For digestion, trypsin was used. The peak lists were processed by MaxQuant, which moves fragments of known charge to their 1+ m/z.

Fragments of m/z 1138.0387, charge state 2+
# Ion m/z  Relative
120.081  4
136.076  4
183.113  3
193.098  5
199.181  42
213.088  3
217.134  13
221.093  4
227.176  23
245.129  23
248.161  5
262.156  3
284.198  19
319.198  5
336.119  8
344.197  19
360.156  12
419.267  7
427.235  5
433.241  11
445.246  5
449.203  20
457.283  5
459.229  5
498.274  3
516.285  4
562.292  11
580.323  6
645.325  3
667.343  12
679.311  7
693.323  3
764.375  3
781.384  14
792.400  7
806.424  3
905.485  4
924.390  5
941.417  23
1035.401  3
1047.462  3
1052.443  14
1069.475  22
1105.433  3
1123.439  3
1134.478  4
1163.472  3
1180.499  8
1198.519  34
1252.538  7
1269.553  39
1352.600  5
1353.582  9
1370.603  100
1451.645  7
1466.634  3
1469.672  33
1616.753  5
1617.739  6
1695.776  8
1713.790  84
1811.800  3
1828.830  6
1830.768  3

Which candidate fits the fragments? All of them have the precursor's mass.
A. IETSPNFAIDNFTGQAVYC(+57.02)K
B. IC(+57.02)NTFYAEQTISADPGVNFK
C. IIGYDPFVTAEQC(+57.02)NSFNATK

C
Matched fragment ions of the b and y series: 0 for A, 0 for B and 19 for C.

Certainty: almost certain
Marked peaks: 248.161 -> y2; 319.198 -> y3; 433.241 -> y4; 667.343 -> y6; 781.384 -> y7; 941.417 -> y8; 1069.475 -> y9; 1198.519 -> y10; 1269.553 -> y11; 1370.603 -> y12; 1469.672 -> y13; 1616.753 -> y14; 1713.790 -> y15; 1828.830 -> y16; 227.176 -> b2; 284.198 -> b3; 562.292 -> b5; 905.485 -> b8; 1695.776 -> b15; 924.390 -> y8-17; 1052.443 -> y9-17; 1180.499 -> y10-18; 1252.538 -> y11-17; 1352.600 -> y12-18; 1353.582 -> y12-17; 1811.800 -> y16-17; 199.181 -> a2; 193.098 -> int(GY-28); 213.088 -> int(DP); 217.134 -> int(PF-28); 221.093 -> int(GY); 245.129 -> int(PF); 336.119 -> int(GYD); 344.197 -> int(PFV); 360.156 -> int(DPF); 445.246 -> int(PFVT); 449.203 -> int(IGYD); 516.285 -> int(PFVTA); 645.325 -> int(PFVTAE); 120.081 -> F immonium; 136.076 -> Y immonium